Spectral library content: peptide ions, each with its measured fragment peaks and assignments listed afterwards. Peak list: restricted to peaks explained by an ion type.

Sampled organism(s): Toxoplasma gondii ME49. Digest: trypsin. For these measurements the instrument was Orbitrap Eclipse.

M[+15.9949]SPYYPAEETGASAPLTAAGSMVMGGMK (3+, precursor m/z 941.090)
> 183.149 3737 (internal-PL-28)
> 211.144 2396 (internal-PL)
> 235.074 2236 (b2)
> 294.181 3008 (internal-PLT-18)
> 312.192 2171 (internal-PLT)
> 383.230 1615 (internal-APLT)
> 392.197 2961 (y4)
> 424.187 1835 (internal-PYY)
> 427.181 1869 (internal-PAEE)
> 495.189 2705 (b4)
> 523.238 2344 (y5)
> 622.300 1732 (y6)
> 630.261 2325 (a5)
> 640.246 1592 (b5-18)
> 658.256 6435 (b5)
> 666.831 2019 (y14-18^2)
> 675.832 1616 (y14^2)
> 753.352 1640 (y7)
> 840.382 1626 (y8)
> 897.404 9208 (y9)
> 968.437 8681 (y10)
> 1039.471 5371 (y11)
> 1140.524 6962 (y12)
> 1253.612 1850 (y13)
> 1350.660 9960 (y14)
> 1351.664 9999 (y14 M+1)
> 1453.606 1927 (b14-18)
> 1471.598 2019 (b14)
Assignment confidence: 0.99

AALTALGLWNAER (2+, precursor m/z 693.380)
> 143.081 449 (b2)
> 173.092 557 (internal-TA)
> 175.119 811 (y1)
> 197.128 336 (internal-LT-18)
> 215.138 394 (internal-LT)
> 256.165 837 (b3)
> 268.165 983 (internal-ALT-18)
> 286.178 446 (internal-ALT)
> 339.202 1149 (b4-18)
> 357.211 745 (b4)
> 410.240 1328 (b5-18)
> 428.248 949 (b5)
> 489.242 1039 (y4)
> 523.319 351 (b6-18)
> 675.321 2571 (y5)
> 788.405 1227 (y6)
> 845.425 9999 (y7)
> 958.509 5620 (y8)
> 1029.547 4487 (y9)
> 1130.594 4001 (y10)
Assignment confidence: 0.99